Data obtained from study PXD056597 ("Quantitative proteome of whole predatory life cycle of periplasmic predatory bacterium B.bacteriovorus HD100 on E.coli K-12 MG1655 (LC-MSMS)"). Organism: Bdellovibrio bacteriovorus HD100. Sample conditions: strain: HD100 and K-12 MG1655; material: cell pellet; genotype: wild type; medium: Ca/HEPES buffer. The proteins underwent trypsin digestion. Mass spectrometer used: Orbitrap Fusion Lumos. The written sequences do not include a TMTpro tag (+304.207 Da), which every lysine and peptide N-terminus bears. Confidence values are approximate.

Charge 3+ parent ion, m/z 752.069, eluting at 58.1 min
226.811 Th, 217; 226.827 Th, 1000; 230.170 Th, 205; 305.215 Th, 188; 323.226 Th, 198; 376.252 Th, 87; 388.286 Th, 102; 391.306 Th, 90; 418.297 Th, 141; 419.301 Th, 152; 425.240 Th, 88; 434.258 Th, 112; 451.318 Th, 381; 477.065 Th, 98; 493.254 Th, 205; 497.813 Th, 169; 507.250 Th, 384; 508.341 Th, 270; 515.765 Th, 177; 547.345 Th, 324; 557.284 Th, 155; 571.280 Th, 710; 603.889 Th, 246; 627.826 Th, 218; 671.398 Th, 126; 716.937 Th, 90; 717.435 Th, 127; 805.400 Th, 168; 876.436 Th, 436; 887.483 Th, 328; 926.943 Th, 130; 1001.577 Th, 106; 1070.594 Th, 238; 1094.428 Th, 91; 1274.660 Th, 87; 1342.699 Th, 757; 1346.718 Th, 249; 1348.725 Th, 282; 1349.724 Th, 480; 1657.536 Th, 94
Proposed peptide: AGDEQAHQLISEYGK
Certainty: 99%
PTMs: only the fixed ones
Chemical formula: C86[13C]14H158N22[15N]4O32
Matched intensity: 39%
Protein: DNA mismatch repair protein MutL (mutL, Q6MMR0)
Location: 119-133
Taxon: Bdellovibrio bacteriovorus
Stretches of unproven order: G2-Q5, S11-E12
Fragment matches:
226.811 Th, 217 none; 226.827 Th, 1000 none; 230.170 Th, 205 none; 305.215 Th, 188 cleaved tag; 323.226 Th, 198 none; 376.252 Th, 87 b1; 388.286 Th, 102 none; 391.306 Th, 90 none; 418.297 Th, 141 none; 419.301 Th, 152 none; 425.240 Th, 88 none; 434.258 Th, 112 none; 451.318 Th, 381 y1; 477.065 Th, 98 none; 493.254 Th, 205 none; 497.813 Th, 169 none; 507.250 Th, 384 b7^2+; 508.341 Th, 270 y2; 515.765 Th, 177 none; 547.345 Th, 324 none; 557.284 Th, 155 none; 571.280 Th, 710 b8^2+; 603.889 Th, 246 none; 627.826 Th, 218 b9^2+; 671.398 Th, 126 y3; 716.937 Th, 90 none; 717.435 Th, 127 none; 805.400 Th, 168 b5; 876.436 Th, 436 b6; 887.483 Th, 328 y5; 926.943 Th, 130 none; 1001.577 Th, 106 none; 1070.594 Th, 238 none; 1094.428 Th, 91 none; 1274.660 Th, 87 none; 1342.699 Th, 757 none; 1346.718 Th, 249 none; 1348.725 Th, 282 none; 1349.724 Th, 480 b10-H2O; 1657.536 Th, 94 none